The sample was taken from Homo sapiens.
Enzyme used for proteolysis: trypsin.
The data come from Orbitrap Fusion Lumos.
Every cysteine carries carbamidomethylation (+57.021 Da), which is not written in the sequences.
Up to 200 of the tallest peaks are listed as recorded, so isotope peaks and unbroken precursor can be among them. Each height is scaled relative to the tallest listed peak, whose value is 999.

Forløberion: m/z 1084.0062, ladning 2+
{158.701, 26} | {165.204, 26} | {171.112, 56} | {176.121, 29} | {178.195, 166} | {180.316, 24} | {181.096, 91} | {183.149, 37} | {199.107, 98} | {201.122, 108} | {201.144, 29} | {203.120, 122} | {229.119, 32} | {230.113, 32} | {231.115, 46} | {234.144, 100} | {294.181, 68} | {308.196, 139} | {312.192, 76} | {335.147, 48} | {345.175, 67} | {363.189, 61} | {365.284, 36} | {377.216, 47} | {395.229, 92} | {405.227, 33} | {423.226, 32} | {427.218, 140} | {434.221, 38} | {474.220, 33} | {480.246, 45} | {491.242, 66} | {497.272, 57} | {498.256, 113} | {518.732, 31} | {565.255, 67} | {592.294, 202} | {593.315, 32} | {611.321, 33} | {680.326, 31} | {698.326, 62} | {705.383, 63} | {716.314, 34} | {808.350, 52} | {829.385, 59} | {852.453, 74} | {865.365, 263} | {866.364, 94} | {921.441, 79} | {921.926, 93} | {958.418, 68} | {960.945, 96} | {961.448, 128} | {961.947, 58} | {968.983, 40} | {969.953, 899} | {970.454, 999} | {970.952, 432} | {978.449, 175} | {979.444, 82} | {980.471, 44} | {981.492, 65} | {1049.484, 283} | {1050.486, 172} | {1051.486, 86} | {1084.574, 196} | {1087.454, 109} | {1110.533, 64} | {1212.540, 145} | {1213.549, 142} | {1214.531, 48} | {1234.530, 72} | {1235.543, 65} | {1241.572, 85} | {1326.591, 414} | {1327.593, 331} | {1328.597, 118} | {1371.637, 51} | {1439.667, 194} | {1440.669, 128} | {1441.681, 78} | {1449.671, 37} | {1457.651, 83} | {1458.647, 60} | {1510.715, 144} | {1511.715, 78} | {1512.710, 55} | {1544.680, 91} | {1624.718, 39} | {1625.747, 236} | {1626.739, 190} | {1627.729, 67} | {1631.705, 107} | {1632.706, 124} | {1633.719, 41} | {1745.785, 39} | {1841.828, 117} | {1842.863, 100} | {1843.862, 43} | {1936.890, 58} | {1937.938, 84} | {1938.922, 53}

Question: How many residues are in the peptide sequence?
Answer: 19 amino acid residues.

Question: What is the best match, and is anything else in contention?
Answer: DLPPLSSSEMEEFLTQESK
Est. probability: 99%

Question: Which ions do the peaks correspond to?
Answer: a2 (201.122), b2 (229.119), y2 (234.144), int. LPP (308.196), y3-H2O (345.175), y3 (363.189), a4 (395.229), b4 (423.226), y4-NH3 (474.220), y4 (491.242), y5 (592.294), y6 (705.383), y7 (852.453), y16 2+ (921.441), y17-H2O 2+ (960.945), y17-NH3 2+ (961.448), y17-NH3 2+ 13C (961.947), y17 2+ (969.953), y17 2+ 13C (970.454), y17 2+ 13C2 (970.952), y8 (981.492), y9 (1110.533), y10 (1241.572), y12 (1457.651), y12 13C (1458.647), y13 (1544.680), y14 (1631.705), y14 13C (1632.706), y14 13C2 (1633.719), y16 (1841.828)

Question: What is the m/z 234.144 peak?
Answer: The ion y2 gives the peak at m/z 234.144; it corresponds to the last 2 residues (SK), charge 1+.